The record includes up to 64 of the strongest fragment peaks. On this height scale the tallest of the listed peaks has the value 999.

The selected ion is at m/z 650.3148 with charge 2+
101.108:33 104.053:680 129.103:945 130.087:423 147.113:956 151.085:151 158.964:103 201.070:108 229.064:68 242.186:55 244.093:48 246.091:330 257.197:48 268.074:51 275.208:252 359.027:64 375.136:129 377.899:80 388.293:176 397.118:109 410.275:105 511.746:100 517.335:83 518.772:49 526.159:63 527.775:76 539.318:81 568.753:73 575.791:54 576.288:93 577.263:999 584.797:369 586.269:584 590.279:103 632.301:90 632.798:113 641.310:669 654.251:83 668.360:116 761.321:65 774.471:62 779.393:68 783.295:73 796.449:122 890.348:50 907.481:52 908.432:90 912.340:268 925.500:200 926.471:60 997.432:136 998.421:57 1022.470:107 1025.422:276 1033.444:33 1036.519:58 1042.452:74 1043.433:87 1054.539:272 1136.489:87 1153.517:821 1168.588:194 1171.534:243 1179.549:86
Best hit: MNEEKEELKK + a sodium ion in place of a proton (+21.982 Da) (site open)
ID confidence: 0.90
From protein: TNFAIP3-interacting protein 1 (TNIP1, Q15025) | Species: Homo sapiens | Precursor neutral mass: 1298.615 Da
Peak assignments:
101.108 33 immonium K
104.053 680 immonium M
129.103 945 y1-H2O
130.087 423 y1-NH3
147.113 956 y1
151.085 151 ?
158.964 103 ?
201.070 108 ?
229.064 68 b2-NH3
242.186 55 int LK
244.093 48 int NE
246.091 330 b2
257.197 48 y2-H2O
268.074 51 ?
275.208 252 y2
359.027 64 ?
375.136 129 b3
377.899 80 ?
388.293 176 y3
397.118 109 ?
410.275 105 ?
511.746 100 ?
517.335 83 y4
518.772 49 y8-H2O++
526.159 63 b4
527.775 76 y8++
539.318 81 ?
568.753 73 b9-NH3++
575.791 54 y9-H2O++
576.288 93 y9-NH3++
577.263 999 b9++
584.797 369 y9++
586.269 584 ?
590.279 103 ?
632.301 90 ?
632.798 113 ?
641.310 669 p-H2O++
654.251 83 b5
668.360 116 ?
761.321 65 ?
774.471 62 y6
779.393 68 ?
783.295 73 b6
796.449 122 ?
890.348 50 ?
907.481 52 y7-H2O
908.432 90 ?
912.340 268 b7
925.500 200 y7
926.471 60 ?
997.432 136 a8
998.421 57 ?
1022.470 107 ?
1025.422 276 b8
1033.444 33 ?
1036.519 58 y8-H2O
1042.452 74 ?
1043.433 87 ?
1054.539 272 y8
1136.489 87 b9-NH3
1153.517 821 b9
1168.588 194 y9
1171.534 243 ?
1179.549 86 ?

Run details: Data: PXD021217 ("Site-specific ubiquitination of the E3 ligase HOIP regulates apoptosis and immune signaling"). The sample was taken from Homo sapiens. Sample details: strain: HEK293T; material: cells; extract: GST-linear TUBE pulldown, in-gel tryptic digest. Peptides were generated by digestion with trypsin. Peptides were fragmented with HCD and the spectra were recorded on Q Exactive.